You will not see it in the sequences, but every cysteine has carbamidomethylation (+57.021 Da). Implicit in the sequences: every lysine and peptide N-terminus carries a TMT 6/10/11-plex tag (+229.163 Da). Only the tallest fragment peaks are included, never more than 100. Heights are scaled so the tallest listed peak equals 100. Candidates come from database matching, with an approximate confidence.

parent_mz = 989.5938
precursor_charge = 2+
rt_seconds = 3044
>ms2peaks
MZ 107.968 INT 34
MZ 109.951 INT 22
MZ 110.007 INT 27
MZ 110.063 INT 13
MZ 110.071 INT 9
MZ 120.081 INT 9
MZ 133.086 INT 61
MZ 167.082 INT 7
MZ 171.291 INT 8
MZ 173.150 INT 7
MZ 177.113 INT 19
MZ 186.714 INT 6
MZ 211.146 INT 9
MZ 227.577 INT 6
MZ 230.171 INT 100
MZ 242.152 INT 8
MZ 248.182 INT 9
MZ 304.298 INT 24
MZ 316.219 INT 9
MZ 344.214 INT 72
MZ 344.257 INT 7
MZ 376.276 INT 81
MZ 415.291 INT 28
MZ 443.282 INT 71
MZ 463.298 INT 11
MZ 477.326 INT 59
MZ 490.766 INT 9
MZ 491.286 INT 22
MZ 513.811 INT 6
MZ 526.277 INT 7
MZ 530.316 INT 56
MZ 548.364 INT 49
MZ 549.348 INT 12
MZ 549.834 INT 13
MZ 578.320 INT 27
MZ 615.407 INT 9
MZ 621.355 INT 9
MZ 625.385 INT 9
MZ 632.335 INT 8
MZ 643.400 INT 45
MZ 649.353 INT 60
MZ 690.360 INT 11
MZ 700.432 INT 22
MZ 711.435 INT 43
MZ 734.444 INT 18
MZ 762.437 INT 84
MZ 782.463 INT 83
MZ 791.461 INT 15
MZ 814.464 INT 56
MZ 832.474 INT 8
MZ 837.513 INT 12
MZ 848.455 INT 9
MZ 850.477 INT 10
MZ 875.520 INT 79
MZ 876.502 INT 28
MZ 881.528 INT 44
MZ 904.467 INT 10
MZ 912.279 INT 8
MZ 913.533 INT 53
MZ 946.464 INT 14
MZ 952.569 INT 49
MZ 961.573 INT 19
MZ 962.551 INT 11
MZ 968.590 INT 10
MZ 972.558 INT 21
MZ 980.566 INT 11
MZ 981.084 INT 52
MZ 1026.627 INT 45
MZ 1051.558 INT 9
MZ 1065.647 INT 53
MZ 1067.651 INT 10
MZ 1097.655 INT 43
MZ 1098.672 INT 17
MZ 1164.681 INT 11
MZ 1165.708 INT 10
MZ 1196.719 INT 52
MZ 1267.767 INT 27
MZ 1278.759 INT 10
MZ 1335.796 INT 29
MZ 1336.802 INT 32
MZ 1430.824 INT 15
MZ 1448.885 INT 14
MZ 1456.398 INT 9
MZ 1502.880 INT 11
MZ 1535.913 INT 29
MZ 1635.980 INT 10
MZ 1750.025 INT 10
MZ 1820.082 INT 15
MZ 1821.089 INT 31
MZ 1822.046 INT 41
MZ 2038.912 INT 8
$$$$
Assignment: NVSLGNVLAVAYATK (confidence 0.99)
Elemental formula: C84[13C]8H154N20[15N]2O25
Calculated monoisotopic mass: 1977.1665 Da
Mass error: +3.3 ppm
Matched intensity: 57%
Bond coverage: 14 of 14
Residues whose order the peaks leave open: none
Ions assigned: 230.171 [tag ion]; 242.152 [int(AVA)]; 316.219 [a1]; 344.214 [b1]; 376.276 [y1]; 415.291 [a2]; 443.282 [b2]; 477.326 [y2]; 530.316 [b3]; 548.364 [y3]; 615.407 [a4]; 625.385 [b4-18]; 643.400 [b4]; 700.432 [b5]; 711.435 [y4]; 782.463 [y5]; 814.464 [b6]; 881.528 [y6]; 913.533 [b7]; 952.569 [y7]; 981.084 [p-17^2]; 1026.627 [b8]; 1065.647 [y8]; 1097.655 [b9]; 1196.719 [b10]; 1267.767 [b11]; 1278.759 [y10]; 1335.796 [y11]; 1336.802 [y11 iso1]; 1430.824 [b12]; 1448.885 [y12]; 1535.913 [y13]

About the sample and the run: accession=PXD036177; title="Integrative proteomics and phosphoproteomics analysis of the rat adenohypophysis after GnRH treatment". The biological material was derived from Rattus norvegicus. Sample details: material: adenohypophysis; multiplexed conditions: negative control and GnRH (gonadorelin) treated. The sample was digested using trypsin. Fragment spectra were generated by HCD and measured on Q Exactive HF.